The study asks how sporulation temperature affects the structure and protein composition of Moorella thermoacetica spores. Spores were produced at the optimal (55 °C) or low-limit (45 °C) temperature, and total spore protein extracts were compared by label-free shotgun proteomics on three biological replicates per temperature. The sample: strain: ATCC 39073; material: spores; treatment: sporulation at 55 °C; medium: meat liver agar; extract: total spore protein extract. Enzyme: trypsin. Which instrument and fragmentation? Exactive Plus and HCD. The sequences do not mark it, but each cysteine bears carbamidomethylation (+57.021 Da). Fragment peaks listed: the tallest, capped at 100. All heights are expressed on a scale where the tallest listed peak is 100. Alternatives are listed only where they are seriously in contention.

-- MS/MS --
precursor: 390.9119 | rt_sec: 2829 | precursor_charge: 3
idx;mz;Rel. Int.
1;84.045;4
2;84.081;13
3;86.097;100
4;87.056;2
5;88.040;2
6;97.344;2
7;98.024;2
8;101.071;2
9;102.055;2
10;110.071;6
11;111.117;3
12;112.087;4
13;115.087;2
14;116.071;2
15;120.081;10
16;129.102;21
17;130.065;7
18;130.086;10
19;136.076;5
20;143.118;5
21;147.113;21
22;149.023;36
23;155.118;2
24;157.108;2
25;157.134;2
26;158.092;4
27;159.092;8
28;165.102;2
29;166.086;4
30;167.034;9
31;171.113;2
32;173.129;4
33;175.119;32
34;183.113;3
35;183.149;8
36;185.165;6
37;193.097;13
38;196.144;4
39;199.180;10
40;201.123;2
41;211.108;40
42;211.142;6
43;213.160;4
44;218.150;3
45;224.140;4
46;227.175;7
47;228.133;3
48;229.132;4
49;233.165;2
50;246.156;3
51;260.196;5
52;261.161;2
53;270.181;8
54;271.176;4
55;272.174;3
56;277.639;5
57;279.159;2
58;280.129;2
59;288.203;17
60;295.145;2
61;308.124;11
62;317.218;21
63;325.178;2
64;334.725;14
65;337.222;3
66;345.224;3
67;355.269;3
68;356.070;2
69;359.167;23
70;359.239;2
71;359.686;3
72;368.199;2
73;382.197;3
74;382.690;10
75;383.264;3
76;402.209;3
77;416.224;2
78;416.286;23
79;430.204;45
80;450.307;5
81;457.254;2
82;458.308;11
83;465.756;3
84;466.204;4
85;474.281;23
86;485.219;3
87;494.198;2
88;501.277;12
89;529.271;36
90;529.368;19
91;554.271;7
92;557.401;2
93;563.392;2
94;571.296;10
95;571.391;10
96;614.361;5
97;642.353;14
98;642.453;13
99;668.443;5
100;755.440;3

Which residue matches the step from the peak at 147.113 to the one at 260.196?
The spacing comes out at 113.083. That corresponds to leucine or isoleucine (L/I), residue mass 113.084.

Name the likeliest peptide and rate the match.
RSDAVLLVGLK
Reliability: 99%

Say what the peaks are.
L/I immonium 86.10
b4 430.20
b5 529.27
b3 359.17
y4 416.29
y1 147.11
y1-H2O 129.10
y3 317.22
y5 529.37
b6 642.35
y6 642.45
K-NH3 immonium 84.08
a5 501.28
y1-NH3 130.09
int. LVG 270.18
a6 614.36
y2 260.20
R-NH3 immonium 112.09
int. LLVG 383.26
b7 755.44
a4 402.21
D immonium 88.04

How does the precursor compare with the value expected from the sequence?
With a calculated m/z of 390.9117, the error comes to +0.6 ppm.

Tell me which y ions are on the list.
y1, y2, y3, y4, y5 and y6.

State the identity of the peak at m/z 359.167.
m/z 359.167 = b3; the first 3 residues (RSD), charge 1+.

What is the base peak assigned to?
The peak at m/z 86.097 comes from L/I immonium, that is, the immonium ion of leucine or isoleucine.